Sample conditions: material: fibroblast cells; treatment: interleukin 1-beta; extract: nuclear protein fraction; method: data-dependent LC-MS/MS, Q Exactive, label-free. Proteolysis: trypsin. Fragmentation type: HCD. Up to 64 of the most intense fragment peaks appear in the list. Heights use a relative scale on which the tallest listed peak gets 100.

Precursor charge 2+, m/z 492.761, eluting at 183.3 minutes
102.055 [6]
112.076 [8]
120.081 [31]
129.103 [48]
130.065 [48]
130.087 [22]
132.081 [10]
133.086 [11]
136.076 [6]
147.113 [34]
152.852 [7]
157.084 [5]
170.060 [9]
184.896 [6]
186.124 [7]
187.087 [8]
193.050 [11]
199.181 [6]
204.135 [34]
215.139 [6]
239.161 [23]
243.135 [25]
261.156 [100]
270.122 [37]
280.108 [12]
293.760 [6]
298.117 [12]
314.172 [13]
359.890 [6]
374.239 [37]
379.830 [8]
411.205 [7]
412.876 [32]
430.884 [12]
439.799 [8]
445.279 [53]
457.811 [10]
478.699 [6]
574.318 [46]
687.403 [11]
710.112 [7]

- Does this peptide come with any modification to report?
  Yes. The peptide carries the following: cyclisation to pyroglutamate on the N-terminus.

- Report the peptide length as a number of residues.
  The peptide has 9 residues.

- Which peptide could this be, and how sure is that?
  (-17.03)-QWLEALGGK (99%)

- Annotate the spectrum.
  y1 (147.113); y2 (204.135); y3 (261.156); y4 (374.239); y5 (445.279); y6 (574.318); y7 (687.403); b2 (298.117); b3 (411.205); y1-H2O (129.103); y1-NH3 (130.087); y2-H2O (186.124); b2-H2O (280.108); a2 (270.122); int(LE-CO) (215.139); int(LE) (243.135); int(LEA) (314.172); imm. E (102.055)

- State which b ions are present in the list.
  b2 and b3.

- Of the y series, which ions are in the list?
  y1, y2, y3, y4, y5, y6 and y7.